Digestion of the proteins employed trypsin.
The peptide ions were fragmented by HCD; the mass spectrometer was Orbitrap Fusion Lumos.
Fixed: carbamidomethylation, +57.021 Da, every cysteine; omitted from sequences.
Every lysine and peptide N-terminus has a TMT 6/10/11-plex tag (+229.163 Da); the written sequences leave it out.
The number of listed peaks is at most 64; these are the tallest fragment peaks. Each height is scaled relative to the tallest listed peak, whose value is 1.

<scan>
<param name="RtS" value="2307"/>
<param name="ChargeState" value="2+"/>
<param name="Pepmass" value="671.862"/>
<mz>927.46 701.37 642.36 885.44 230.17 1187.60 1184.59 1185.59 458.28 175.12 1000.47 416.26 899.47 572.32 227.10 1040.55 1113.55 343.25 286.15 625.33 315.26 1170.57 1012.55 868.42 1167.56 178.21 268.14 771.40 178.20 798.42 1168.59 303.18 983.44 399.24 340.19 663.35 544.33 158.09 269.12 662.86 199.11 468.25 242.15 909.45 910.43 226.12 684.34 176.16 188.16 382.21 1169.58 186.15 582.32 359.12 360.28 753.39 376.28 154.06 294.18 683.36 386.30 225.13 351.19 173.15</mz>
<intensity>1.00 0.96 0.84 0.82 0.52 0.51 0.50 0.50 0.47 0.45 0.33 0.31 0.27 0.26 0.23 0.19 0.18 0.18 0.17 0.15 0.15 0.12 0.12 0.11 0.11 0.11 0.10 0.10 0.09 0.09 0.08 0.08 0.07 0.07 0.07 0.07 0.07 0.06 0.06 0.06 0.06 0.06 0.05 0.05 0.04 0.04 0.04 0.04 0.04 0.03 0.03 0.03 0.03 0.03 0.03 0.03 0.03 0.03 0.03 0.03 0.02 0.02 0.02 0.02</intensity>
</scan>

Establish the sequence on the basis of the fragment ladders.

A neutral mass of 1341.709 Da follows from the precursor at m/z 671.862 with charge 2+.

Beginning at water plus a proton (19.018), read the y ions from the C-terminus:
y1 175.12: +156.10 = R
y2 303.18: +128.06 = Q
y3 416.26: +113.08 = L/I
y5 642.36: +226.10 = a gap, perhaps E + P
y6 771.40: +129.04 = E
y7 885.44: +114.04 = N
y8 1000.47: +115.03 = D
From the last y ion to the intact peptide (MH+): 342.25 = L/I with the terminal +229.16

b ions read from the N-terminal end; the starting point is a proton (1.007):
b1 343.25: +342.24 = L/I with the terminal +229.16
b2 458.28: +115.03 = D
b3 572.32: +114.04 = N
b4 701.37: +129.05 = E
b5 798.42: +97.05 = P
b6 927.46: +129.04 = E
b7 1040.55: +113.09 = L/I
b8 1168.59: +128.04 = Q
Difference between MH+ less water and the last b ion: 156.12 = R

The peptide LDNEPEIQR is the match, with a theoretical mass of 1341.709 Da. The ladders do not distinguish L from I.

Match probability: 99%
Assigned peaks: y_1-NH3+ (158.09); y_1+ (175.12); internal EP-CO (199.11); internal EP (227.10); whole tag (230.17); internal IQ (242.15); y_2-NH3+ (286.15); y_2+ (303.18); a_1+ (315.26); internal PEI (340.19); b_1+ (343.25); internal DNE (359.12); y_3-NH3+ (399.24); y_3+ (416.26); b_2+ (458.28); internal PEIQ (468.25); a_3+ (544.33); b_3+ (572.32); y_5-NH3+ (625.33); y_5+ (642.36); p-H2O++ (662.86); p-NH3++ (663.35); b_4-H2O+ (683.36); b_4-NH3+ (684.34); b_4+ (701.37); y_6-H2O+ (753.39); y_6+ (771.40); b_5+ (798.42); y_7-NH3+ (868.42); y_7+ (885.44); a_6+ (899.47); b_6-H2O+ (909.45); b_6-NH3+ (910.43); b_6+ (927.46); y_8-NH3+ (983.44); y_8+ (1000.47); a_7+ (1012.55); b_7+ (1040.55); b_8+ (1168.59)